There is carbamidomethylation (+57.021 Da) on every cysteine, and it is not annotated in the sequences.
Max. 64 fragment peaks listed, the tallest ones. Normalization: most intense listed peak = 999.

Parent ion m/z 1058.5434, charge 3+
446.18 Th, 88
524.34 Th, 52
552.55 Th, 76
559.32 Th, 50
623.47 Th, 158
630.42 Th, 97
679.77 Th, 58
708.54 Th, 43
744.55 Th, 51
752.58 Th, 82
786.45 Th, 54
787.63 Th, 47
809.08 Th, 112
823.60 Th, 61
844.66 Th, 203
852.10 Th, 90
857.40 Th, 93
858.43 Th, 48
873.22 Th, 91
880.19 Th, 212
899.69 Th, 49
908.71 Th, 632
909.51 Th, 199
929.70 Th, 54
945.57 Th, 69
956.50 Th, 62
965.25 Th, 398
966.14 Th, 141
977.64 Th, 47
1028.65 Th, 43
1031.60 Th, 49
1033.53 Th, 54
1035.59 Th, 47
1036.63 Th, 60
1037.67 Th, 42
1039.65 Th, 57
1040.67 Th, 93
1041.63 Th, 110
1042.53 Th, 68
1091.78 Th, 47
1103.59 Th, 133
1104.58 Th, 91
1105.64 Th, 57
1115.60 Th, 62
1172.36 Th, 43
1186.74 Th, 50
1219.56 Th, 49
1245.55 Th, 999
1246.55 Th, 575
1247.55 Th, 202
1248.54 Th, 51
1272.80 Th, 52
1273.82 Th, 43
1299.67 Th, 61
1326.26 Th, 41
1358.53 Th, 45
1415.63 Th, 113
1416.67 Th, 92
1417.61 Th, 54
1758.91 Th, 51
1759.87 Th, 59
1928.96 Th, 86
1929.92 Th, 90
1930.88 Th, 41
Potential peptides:
1) GLPQQPIDQNLLDALAAGLPDCSGVALGVDR: fairly confident
Chemical formula: C136H225N39O46S; Precursor error: -3.2 ppm; Backbone bonds with an ion: 11 of 30; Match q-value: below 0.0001; Order taken from the database: G1-Q5, P6-A14, P20-S23, G24-V25, G28-R31
Matched peaks: 1245.55 [y12] | 908.71 [b18(2+)] | 1246.55 [y12 iso1] | 965.25 [b19(2+)] | 880.19 [b17(2+)] | 844.66 [b16(2+)] | 623.47 [y12(2+)] | 1415.63 [y14] | 809.08 [b15(2+)] | 630.42 [y6] | 1416.67 [y14 iso1] | 1929.92 [b19 iso1] | 446.18 [y4] | 1928.96 [b19] | 752.58 [b14(2+)] | 1759.87 [b17 iso1] | 679.77 [y13(2+)] | 786.45 [y8] | 524.34 [b5] | 1272.80 [b25(2+)] | 1758.91 [b17] | 559.32 [y5] | 1358.53 [y13] | 708.54 [y14(2+)]

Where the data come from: Digestion protease: trypsin. Measurements were performed with LTQ Orbitrap Velos as the instrument. Fragments were measured at unit resolution, so match them within 0.5 m/z.